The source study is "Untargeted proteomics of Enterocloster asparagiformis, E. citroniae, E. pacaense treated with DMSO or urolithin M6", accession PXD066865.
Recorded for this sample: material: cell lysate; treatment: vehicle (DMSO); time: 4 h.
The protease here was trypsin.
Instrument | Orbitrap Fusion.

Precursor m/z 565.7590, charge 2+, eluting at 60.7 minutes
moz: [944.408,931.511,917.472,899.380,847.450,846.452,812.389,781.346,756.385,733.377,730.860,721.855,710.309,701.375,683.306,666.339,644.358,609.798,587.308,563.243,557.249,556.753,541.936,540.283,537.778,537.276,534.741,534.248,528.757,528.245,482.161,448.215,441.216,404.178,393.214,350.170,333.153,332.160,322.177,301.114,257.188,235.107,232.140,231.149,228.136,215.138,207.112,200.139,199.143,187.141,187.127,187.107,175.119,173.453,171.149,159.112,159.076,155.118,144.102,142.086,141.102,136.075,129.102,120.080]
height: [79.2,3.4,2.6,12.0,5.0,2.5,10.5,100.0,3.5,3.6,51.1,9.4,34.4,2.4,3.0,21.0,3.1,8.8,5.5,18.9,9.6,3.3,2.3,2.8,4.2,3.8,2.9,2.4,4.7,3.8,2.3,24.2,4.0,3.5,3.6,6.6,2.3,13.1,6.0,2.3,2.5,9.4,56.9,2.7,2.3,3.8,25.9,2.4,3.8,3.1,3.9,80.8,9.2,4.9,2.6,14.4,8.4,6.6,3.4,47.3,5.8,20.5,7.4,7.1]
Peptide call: K[Carboxymethyl]YAFDTDGR (confidence 75%); else anything else (confidence 25%)
Ions assigned: 120.080 -> F immonium; 136.075 -> Y immonium; 159.112 -> a1; 175.119 -> y1; 207.112 -> int YA-CO; 232.140 -> y2; 235.107 -> int YA; 322.177 -> a2; 332.160 -> b2-H2O; 333.153 -> b5-H2O^2; 350.170 -> b2; 393.214 -> a3; 404.178 -> b3-NH3; 448.215 -> y4; 556.753 -> p-H2O^2; 557.249 -> p-NH3^2; 563.243 -> y5; 683.306 -> b5; 710.309 -> y6; 781.346 -> y7; 899.380 -> b7; 944.408 -> y8